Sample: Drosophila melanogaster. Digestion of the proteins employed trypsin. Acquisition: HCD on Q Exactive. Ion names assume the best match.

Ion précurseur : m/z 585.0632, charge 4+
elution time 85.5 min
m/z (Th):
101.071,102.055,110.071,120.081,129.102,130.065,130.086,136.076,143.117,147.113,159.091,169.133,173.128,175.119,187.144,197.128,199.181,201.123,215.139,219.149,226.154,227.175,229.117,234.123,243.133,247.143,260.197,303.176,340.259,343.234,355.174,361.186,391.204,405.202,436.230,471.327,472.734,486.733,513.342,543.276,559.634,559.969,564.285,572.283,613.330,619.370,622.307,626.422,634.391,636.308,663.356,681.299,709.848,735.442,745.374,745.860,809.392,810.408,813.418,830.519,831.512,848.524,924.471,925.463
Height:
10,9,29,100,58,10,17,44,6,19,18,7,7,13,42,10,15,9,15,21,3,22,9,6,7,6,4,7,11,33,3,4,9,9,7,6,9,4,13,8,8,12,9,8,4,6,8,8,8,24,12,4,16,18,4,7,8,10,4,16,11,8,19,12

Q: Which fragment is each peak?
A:
| m/z | ion |
|---|---|
| 147.113 | y1+ +K |
| 343.234 | y3+ +PV |
| 471.327 | y4+ +K |
| 634.391 | y5+ +Y |
| 735.442 | y6+ +T |
| 848.524 | y7+ +L |
| 226.154 | b2+ +KP |
| 809.392 | b7+ |
| 405.202 | b7++ |
| 486.733 | b8++ +Y |
| 543.276 | b9++ +L |
| 636.308 | b11++ +GE |
| 709.848 | b12++ +F |
| 129.102 | y1-H2O+ |
| 130.086 | y1-NH3+ |
| 830.519 | y7-H2O+ |
| 169.133 | PV-CO internal |
| 187.144 | LT-CO internal |
| 197.128 | PV internal |
| 215.139 | LT internal |
| 681.299 | PEM[Oxidation]IGH internal |
| 102.055 | imm E |
| 110.071 | imm H |
| 120.081 | imm F |
| 136.076 | imm Y |

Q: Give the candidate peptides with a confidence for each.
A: KPEM[Oxidation]IGHYLGEFALTYKPVK
Certainty: 0.90
Could also be: KPEMIGH[Oxidation]YLGEFALTYKPVK (0.10)
The site of the modification is ambiguous.

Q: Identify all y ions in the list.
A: y1, y3, y4, y5, y6 and y7.